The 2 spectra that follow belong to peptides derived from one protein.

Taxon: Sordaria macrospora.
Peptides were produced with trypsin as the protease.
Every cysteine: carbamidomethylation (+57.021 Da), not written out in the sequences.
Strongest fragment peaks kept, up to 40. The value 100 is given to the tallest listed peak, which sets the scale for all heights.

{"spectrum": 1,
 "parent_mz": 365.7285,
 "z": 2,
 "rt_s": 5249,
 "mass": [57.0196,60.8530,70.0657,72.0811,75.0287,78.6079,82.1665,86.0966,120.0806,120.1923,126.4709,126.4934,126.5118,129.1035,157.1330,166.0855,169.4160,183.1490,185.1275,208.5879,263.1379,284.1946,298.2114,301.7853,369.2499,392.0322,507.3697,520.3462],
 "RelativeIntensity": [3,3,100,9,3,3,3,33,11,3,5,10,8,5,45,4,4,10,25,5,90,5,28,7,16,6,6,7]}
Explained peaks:
166.0855  y1 +F
263.1379  y2 +P
185.1275  b2 +AL
298.2114  b3 +L
369.2499  b4 +A
157.1330  a2
284.1946  LAV internal
70.0657  immonium P
72.0811  immonium V
86.0966  immonium L/I
120.0806  immonium F
Proposed peptides:
- ALLAVPF - very likely

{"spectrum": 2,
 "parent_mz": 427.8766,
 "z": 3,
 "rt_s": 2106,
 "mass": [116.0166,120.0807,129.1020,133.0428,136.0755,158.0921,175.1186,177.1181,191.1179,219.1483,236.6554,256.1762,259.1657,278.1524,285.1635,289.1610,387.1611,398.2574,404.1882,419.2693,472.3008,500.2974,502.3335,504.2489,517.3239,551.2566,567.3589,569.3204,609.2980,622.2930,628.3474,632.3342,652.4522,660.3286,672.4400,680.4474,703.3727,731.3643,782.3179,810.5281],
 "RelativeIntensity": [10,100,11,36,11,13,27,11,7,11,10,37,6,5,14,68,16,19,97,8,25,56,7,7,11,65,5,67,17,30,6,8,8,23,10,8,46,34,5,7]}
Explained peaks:
175.1186  y1 +R
289.1610  y3 +GG
404.1882  y4 +N(+0.98)
551.2566  y5 +F
622.2930  y6 +A
782.3179  y7 +C
256.1762  b2 +RV
177.1181  b3^2 +P
500.2974  b4 +F
660.3286  b5 +C
731.3643  b6 +A
158.0921  y1-NH3
387.1611  y4-NH3
120.0807  b2-NH3^2
472.3008  a4
632.3342  a5
703.3727  a6
133.0428  immonium C(cam)
Proposed peptides:
- RVPFCAFN(+0.98)GGR - near certain

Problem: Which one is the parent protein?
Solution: IMP-specific 5'-nucleotidase 1 (SMACR_05391, A0A8S8ZNF0).

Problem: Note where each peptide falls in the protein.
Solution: ALLAVPF (25-31), RVPFCAFNGGR (338-348).

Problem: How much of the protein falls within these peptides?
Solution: That is 18 of 433 residues, so 4%.